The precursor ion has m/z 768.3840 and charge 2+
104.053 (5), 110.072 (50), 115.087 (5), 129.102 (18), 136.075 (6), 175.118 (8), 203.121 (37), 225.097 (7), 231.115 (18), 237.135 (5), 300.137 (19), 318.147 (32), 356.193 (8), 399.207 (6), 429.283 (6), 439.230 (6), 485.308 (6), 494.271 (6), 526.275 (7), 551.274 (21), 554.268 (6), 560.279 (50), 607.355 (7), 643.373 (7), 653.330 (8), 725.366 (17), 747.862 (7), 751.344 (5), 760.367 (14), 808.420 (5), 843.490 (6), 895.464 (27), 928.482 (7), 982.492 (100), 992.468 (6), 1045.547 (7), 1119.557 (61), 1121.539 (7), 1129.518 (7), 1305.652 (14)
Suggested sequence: MVSVHSSQQIYTR (0.99)
Modified residues: none
Precursor error: -1.8 ppm
Cleavages seen: 8 of 12
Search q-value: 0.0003
Measured neutral mass: 1534.753 Da
Explained peaks: 104.053 immonium M, 110.072 immonium H, 136.075 immonium Y, 175.118 y1+, 203.121 a2+, 225.097 internal HS, 231.115 b2+, 237.135 internal VH, 300.137 b3-H2O+, 318.147 b3+, 399.207 b4-H2O+, 439.230 y3+, 526.275 a5+, 551.274 y9-H2O++, 554.268 b5+, 560.279 y9++, 653.330 y11++, 808.420 y6+, 895.464 y7+, 982.492 y8+, 1119.557 y9+, 1305.652 y11+

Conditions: Proteins were cut into peptides with trypsin. Spectrometer: Q Exactive.